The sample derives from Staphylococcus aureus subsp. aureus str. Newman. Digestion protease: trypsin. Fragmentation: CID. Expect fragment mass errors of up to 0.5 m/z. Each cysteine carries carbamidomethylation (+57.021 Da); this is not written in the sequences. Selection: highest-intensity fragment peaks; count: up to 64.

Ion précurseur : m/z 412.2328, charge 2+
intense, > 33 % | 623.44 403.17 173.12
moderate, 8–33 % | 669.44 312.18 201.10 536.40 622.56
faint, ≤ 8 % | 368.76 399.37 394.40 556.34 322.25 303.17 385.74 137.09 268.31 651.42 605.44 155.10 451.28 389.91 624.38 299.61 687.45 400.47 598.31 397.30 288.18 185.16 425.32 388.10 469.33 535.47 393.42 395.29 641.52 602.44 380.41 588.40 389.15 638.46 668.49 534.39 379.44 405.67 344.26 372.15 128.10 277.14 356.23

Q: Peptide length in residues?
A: 7 residues.

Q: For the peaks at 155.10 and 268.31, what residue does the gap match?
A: The gap equals 113.21 and corresponds to leucine or isoleucine (L/I), which has a residue mass of 113.08.

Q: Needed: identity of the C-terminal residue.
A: Lysine (K)

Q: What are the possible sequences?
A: SLSHMLK[Label:13C(6)15N(2)]
Probability: 0.99

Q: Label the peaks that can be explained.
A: y1 155.10, a2 173.12, b2 201.10, y2 268.31, b3 288.18, y5²⁺ 312.18, y6²⁺ 368.76, a4 397.30, y3 399.37, y3 iso1 400.47, precursor-H2O²⁺ 403.17, y4 536.40, b5 556.34, y5-H2O 605.44, y5 623.44, y5 iso1 624.38, b6-H2O 651.42, b6 669.44

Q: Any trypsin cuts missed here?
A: No missed sites.

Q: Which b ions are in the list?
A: b2, b3, b5 and b6.

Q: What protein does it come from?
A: DNA-directed RNA polymerase subunit beta' (rpoC, P0C1T4), residues 315 to 321; it is shared, with other genes numbering 2.